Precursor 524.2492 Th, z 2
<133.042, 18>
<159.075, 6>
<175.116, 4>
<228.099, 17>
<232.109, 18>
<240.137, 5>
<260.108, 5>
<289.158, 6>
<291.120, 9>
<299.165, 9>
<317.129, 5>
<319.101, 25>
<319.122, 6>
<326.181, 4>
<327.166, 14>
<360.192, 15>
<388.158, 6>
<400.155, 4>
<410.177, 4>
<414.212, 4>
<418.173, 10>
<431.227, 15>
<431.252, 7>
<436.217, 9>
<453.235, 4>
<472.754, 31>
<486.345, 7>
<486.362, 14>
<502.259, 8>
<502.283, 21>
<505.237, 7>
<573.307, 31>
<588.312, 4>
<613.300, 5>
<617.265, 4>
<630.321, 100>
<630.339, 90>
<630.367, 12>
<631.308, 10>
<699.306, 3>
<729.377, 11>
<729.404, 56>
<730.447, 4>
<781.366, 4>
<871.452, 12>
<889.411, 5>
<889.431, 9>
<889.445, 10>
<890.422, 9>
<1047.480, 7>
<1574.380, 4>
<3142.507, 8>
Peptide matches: {"SAC(cam)VGAAAAGGR": "confident, 99%"}
Modified residues: carbamidomethylation on C3 | Error: -8.5 ppm | Bond coverage: 9 of 11 | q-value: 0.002
Peak assignments:
133.042  Imm-C(cam)
159.075  b2
175.116  y1
289.158  y3
319.101  b3
360.192  y4
400.155  b4-H2O
414.212  y5-NH3
418.173  b4
431.227  y5
502.283  y6
573.307  y7
613.300  y8-NH3
617.265  b7
630.339  y8
729.404  y9
889.431  y10

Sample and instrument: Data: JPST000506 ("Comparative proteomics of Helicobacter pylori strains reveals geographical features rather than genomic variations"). Conditions of this sample: organism: Helicobacter pylori. Enzyme used for proteolysis: trypsin.